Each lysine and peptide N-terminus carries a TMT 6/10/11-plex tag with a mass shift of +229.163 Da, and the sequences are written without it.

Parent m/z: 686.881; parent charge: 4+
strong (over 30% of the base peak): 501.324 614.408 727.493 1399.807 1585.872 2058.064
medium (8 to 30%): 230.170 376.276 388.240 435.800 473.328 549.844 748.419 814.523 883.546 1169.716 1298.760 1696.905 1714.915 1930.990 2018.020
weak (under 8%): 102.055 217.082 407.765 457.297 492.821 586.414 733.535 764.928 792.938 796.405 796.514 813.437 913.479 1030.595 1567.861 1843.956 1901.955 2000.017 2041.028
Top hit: GTILISSEEGETEANNHKK, probability 99%
Calculated mass: 2743.4961 Da | Observed mass: 2743.495 Da | Residues whose order the peaks leave open: G1-T2
Annotated peaks:
- 376.276: y1 +K
- 733.535: y2 +K
- 435.800: y3++ +H
- 492.821: y4++ +N
- 549.844: y5++ +N
- 1169.716: y6 +A
- 1298.760: y7 +E
- 1399.807: y8 +T
- 764.928: y9++ +E
- 1585.872: y10 +G
- 1714.915: y11 +E
- 1843.956: y12 +E
- 1930.990: y13 +S
- 2018.020: y14 +S
- 388.240: b2 +GT
- 501.324: b3 +I
- 614.408: b4 +L
- 727.493: b5 +I
- 814.523: b6 +S
- 1030.595: b8 +SE
- 1567.861: y10-H2O
- 1696.905: y11-H2O
- 913.479: y12-H2O++
- 2000.017: y14-H2O
- 796.514: b6-H2O
- 883.546: b7-H2O
- 473.328: a3
- 586.414: a4
- 217.082: int(SE)
- 102.055: imm(E)
- 230.170: whole tag

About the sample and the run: Sample organism: Canis lupus familiaris. The digest was prepared with trypsin. For these measurements the instrument was Orbitrap Fusion Lumos.